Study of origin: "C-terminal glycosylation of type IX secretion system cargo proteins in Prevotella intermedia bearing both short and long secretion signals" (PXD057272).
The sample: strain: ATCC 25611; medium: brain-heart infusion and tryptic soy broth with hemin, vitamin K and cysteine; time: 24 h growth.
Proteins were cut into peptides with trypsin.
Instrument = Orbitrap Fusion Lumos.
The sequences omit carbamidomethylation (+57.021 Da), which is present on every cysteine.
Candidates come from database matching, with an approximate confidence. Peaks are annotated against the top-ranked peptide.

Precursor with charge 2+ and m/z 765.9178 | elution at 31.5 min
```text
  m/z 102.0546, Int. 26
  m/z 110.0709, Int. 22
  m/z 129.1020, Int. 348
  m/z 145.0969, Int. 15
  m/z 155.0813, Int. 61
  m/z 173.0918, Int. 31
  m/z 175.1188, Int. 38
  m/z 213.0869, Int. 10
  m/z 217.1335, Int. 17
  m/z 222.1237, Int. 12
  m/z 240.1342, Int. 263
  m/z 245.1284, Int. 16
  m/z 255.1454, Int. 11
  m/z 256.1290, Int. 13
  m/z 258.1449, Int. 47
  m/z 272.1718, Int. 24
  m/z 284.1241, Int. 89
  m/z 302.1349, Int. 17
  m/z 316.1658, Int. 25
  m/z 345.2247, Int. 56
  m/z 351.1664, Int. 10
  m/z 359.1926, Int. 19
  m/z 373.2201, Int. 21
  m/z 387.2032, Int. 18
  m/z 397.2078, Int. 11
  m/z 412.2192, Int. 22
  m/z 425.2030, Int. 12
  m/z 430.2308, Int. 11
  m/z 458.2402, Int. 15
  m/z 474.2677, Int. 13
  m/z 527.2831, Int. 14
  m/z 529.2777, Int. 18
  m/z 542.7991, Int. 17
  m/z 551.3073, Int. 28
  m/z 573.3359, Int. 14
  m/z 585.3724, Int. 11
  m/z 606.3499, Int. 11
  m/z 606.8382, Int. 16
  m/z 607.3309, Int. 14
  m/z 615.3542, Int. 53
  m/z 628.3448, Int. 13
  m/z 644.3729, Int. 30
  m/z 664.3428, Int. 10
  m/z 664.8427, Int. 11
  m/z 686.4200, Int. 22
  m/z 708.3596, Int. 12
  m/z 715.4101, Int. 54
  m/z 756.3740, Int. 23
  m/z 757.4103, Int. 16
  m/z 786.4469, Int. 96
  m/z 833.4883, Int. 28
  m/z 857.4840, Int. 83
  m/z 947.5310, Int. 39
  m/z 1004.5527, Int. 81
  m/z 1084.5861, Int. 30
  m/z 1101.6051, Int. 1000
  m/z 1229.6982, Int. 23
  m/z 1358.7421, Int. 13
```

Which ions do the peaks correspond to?
175.1188 = y1 +R, 345.2247 = y3 +GI, 474.2677 = y4 +E, 573.3359 = y5 +V, 644.3729 = y6 +A, 715.4101 = y7 +A, 786.4469 = y8 +A, 857.4840 = y9 +A, 1004.5527 = y10 +F, 1101.6051 = y11 +P, 551.3073 = y11^2, 1229.6982 = y12 +K, 615.3542 = y12^2, 1358.7421 = y13 +E, 173.0918 = b2 +AT, 302.1349 = b3 +E, 430.2308 = b4 +K, 527.2831 = b5 +P, 1084.5861 = y11-NH3, 606.3499 = y12-H2O^2, 606.8382 = y12-NH3^2, 155.0813 = b2-H2O, 284.1241 = b3-H2O, 412.2192 = b4-H2O, 145.0969 = a2, 757.4103 = prec-NH3^2, 217.1335 = internal PF-CO, 240.1342 = internal EK-H2O, 245.1284 = internal PF, 258.1449 = internal EK, 316.1658 = internal PFA, 359.1926 = internal TEK, 387.2032 = internal PFAA, 458.2402 = internal PFAAA, 529.2777 = internal PFAAAA, 102.0546 = immonium E

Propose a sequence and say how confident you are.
{"ATEKPFAAAAVEGIR": "firm"}

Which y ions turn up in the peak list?
y1, y3, y4, y5, y6, y7, y8, y9, y10, y11, y12 and y13.

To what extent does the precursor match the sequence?
The mass error is +0.6 ppm, as the calculated m/z is 765.9174.

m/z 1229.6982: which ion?
The ion observed at m/z 1229.6982 is y12. It represents the last 12 residues (KPFAAAAVEGIR), charge 1+.